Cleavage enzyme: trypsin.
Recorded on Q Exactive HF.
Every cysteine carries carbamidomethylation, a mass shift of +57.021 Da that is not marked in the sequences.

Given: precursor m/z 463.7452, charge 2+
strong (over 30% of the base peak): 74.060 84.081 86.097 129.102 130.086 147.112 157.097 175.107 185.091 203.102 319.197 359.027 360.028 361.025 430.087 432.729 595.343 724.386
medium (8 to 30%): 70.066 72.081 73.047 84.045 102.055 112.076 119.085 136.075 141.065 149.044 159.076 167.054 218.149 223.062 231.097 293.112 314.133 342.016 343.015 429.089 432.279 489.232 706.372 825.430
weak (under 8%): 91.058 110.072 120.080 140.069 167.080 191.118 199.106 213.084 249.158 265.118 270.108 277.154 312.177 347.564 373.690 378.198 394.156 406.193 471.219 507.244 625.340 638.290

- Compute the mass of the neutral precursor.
  It comes to 925.476 Da, via (m/z − 1.00728) × 2.

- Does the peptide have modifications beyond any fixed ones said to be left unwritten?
  Nope.

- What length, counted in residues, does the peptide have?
  Peptide length = 8 residues.

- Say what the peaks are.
  147.11: y1; 218.15: y2; 319.20: y3; 432.28: y4; 595.34: y5; 724.39: y6; 825.43: y7; 203.10: b2; 129.10: y1-H2O; 130.09: y1-NH3; 706.37: y6-H2O; 185.09: b2-H2O; 314.13: b3-H2O; 74.06: a1; 175.11: a2; 231.10: int. TE; 249.16: int. YL-CO; 265.12: int. EY-CO; 277.15: int. YL; 293.11: int. EY; 378.20: int. YLT; 406.19: int. EYL; 507.24: int. TEYL; 84.05: E-H2O immonium; 84.08: K-NH3 immonium; 86.10: L/I immonium; 102.06: E immonium; 136.08: Y immonium

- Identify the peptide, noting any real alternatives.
  TTEYLTAK
Probability correct: 99%